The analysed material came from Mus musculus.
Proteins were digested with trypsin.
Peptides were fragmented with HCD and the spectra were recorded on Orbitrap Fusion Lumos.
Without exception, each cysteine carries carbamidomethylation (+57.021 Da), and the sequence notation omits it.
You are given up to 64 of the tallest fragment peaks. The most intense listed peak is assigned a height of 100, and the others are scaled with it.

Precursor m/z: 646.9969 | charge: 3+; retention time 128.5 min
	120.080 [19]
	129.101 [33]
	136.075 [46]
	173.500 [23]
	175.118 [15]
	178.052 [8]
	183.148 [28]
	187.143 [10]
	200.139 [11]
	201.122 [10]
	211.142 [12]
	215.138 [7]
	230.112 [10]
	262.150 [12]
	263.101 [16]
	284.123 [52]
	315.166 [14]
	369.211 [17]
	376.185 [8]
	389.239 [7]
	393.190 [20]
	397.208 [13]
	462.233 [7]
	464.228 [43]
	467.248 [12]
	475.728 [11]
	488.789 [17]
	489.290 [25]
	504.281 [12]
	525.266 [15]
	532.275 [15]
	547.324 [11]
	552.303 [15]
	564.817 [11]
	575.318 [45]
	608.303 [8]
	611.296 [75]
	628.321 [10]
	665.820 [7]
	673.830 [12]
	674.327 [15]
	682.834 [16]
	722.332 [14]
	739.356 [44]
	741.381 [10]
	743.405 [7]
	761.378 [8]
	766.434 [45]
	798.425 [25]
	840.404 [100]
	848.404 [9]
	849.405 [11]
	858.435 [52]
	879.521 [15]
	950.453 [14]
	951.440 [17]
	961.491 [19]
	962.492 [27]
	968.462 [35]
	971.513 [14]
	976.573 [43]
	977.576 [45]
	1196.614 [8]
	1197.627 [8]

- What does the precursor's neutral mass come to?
  (m/z − 1.00728) × 3 = 1937.969 Da.

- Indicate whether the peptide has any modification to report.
  No, none.

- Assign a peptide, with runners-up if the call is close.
  AKDFLPADIQTQFAMSR - confident

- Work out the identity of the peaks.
  y_7 840.404; y_5 611.296; int PAD 284.123; b_8 858.435; b_5 575.318; y_6 739.356; y_4 464.228; y_8 968.462; int LP-CO 183.148; y_3 393.190; F immonium 120.080; y_8-NH3 951.440; y_12++ 682.834; int DF 263.101; y_1 175.118; y_9-H2O++ 532.275; int PADIQ 525.266; y_12-NH3++ 674.327; b_9 971.513; b_3 315.166; y_8-H2O 950.453; y_6-NH3 722.332; int LPAD 397.208; y_2 262.150; y_12-H2O++ 673.830; int KDFL 504.281; int LP 211.142; a_5 547.324; b_2 200.139; y_8-H2O++ 475.728; int QT 230.112; int DFL 376.185; b_4 462.233; b_7 743.405
Further peaks fit a co-eluting peptide: KHSQFIGYPITLYLEK/3 at m/z 646.36, with y_3 389.239; y_4 552.303; b_5 628.321; y_6 766.434; b_7 798.425; y_7 879.521; b_8 961.491; y_8 976.573